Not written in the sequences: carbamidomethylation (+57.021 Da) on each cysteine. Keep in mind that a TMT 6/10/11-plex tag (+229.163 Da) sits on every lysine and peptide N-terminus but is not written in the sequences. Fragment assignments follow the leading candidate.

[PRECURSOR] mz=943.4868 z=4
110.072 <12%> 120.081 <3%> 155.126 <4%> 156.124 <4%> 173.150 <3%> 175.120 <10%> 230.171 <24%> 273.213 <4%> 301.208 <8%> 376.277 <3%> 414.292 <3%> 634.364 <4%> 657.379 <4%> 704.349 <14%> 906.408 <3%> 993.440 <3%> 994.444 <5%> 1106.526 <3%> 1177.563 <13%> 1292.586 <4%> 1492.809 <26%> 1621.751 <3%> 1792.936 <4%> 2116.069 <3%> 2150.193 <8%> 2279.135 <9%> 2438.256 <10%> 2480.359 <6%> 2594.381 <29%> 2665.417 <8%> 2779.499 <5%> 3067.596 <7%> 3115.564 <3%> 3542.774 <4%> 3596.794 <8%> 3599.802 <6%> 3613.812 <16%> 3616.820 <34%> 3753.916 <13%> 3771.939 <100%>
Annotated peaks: 110.072 [H immonium], 120.081 [F immonium], 175.120 [y1], 230.171 [cleaved tag], 273.213 [a1], 301.208 [b1], 414.292 [b2], 657.379 [b4], 704.349 [y6], 906.408 [y8], 993.440 [y9], 1106.526 [y10], 1177.563 [y11], 1292.586 [y12], 1492.809 [b9], 1621.751 [y15], 1792.936 [b11], 2116.069 [y17], 2150.193 [b12], 2279.135 [y18], 2594.381 [b16], 2665.417 [b17], 3067.596 [b21], 3596.794 [b26]
Match: AINEAYKEDYHKSLEDALSSDTSGHFR
Certainty: 0.99
Could also be: none close
Elemental formula: C157[13C]12H259N40[15N]3O54 | Calculated monoisotopic mass: 3769.9156 Da | Matched intensity: 49% | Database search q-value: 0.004 | Source protein: Annexin A6 (ANXA6, P08133) | Order not shown by the fragments: N3-E4, A5-D9, S13-E15, S20-D21, T22-F26

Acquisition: The sample analysed here came from Homo sapiens. Sample conditions: strain: iPSC line with NKX2-1 GFP and SFTPC tdTomato reporters; material: iPSC-derived alveolar epithelial type 2 cells; genotype: doxycycline-inducible KRAS G12D in AAVS1; extract: whole proteome; tmt mix: doxycycline vs vehicle. Proteolytic enzyme: trypsin. Tandem mass spectra were obtained on Q Exactive HF-X. Multiply charged fragments may be listed at their singly charged m/z, since the data were charge-deconvoluted.